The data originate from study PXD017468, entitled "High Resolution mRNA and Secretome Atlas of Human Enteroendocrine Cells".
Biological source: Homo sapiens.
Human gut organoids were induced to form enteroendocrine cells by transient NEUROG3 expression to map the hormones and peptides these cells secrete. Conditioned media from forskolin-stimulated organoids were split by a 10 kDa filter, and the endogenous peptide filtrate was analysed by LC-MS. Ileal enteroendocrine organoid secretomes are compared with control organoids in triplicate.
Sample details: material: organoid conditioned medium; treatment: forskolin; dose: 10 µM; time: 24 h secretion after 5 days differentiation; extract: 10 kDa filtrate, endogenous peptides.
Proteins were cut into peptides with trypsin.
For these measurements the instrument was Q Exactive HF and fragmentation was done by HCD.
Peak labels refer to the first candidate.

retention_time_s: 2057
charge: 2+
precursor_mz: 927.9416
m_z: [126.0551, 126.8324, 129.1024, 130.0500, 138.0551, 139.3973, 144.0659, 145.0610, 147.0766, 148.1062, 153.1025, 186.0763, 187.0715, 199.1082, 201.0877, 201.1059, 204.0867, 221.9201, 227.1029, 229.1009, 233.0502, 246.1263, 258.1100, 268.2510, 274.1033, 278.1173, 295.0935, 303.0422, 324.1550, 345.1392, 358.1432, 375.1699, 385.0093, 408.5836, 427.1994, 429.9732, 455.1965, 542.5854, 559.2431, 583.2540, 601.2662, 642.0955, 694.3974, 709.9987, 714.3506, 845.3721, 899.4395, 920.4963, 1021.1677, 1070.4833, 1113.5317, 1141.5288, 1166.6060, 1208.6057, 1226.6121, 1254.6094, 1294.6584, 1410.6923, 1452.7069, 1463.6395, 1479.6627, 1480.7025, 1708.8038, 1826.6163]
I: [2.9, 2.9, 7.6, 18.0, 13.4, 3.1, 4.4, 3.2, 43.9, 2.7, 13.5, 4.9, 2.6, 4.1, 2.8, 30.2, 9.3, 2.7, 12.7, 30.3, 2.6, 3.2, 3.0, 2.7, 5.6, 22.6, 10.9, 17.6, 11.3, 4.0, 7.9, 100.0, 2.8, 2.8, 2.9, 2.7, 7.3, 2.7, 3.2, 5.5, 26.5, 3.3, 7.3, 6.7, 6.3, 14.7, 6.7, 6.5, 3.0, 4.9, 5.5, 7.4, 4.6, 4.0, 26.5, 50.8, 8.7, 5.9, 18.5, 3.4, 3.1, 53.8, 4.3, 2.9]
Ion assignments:
  147.08 y1
  278.12 y2
  375.17 y3
  601.27 y5
  714.35 y6
  1166.61 y10
  1294.66 y12
  145.06 b2
  274.10 b3
  345.14 b4
  845.37 b9
  1070.48 b11
  1141.53 b12
  1254.61 b13
  1480.70 b15
  1708.80 b17
  130.05 y1-17
  358.14 y3-17
  583.25 y5-18
  1113.53 a12
  1226.61 a13
  1452.71 a15
  187.07 GE internal
  199.11 PE-28 internal
  201.09 EA internal
  201.11 PM-28 internal
  227.10 PE internal
  229.10 PM internal
  258.11 GEA internal
  324.16 PEP internal
  455.20 PEPM internal
Suggested sequence: SGEATDGARPQALPEPMQ
Probability correct: 0.99
Alternatives: none close
Mass error: +5.9 ppm
Bonds covered: 12 of 17
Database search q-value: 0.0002
Source protein: Chromogranin-A (CHGA, P10645)
Position in protein: 142-159
Organism: Homo sapiens
Measured neutral mass: 1853.869 Da
Stretches of unproven order: S1-G2, T5-D6, G7-A8, P10-Q11, P14-E15